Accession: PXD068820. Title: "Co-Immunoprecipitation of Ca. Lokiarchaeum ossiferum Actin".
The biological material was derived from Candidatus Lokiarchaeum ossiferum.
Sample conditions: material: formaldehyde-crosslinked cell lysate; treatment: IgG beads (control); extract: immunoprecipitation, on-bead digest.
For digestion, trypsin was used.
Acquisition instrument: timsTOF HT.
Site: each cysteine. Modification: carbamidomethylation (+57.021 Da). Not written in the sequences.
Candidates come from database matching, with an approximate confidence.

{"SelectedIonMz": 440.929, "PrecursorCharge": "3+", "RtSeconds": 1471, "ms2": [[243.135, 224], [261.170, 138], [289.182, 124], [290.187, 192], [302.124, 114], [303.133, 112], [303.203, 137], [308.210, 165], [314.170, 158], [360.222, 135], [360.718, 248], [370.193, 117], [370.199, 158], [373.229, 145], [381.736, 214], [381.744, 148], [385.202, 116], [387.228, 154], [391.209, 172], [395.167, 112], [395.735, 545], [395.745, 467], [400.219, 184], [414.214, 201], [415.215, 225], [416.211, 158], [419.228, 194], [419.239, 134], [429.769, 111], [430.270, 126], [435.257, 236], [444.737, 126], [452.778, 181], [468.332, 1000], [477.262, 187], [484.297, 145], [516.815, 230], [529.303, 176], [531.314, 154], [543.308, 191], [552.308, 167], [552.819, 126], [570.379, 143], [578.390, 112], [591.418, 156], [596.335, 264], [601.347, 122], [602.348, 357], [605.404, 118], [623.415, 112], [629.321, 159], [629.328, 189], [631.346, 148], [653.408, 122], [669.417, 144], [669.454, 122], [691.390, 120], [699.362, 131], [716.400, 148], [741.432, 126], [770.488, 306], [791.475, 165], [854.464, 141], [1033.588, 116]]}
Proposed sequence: IRVVHNALEAAK
Chance of being right: 0.90
Alternatives: nothing close
Calculated mass: 1319.7674 Da
Cleavages seen: 5 of 11
Protein match: Ornithine carbamoyltransferase (NEF87_004675, A0ABY6HXZ8)
Taxon: Candidatus Lokiarchaeum
Measured neutral mass: 1319.765 Da
Assignments:
289.182  y3
303.203  b5²⁺
314.170  int. ALE
360.222  b6²⁺
387.228  b7-NH3²⁺
395.735  b7²⁺
400.219  y4-H2O
435.257  prec-NH3³⁺
468.332  b4
531.314  y5
543.308  b10-H2O²⁺
602.348  y6
699.362  y7-NH3
716.400  y7
1033.588  y10-H2O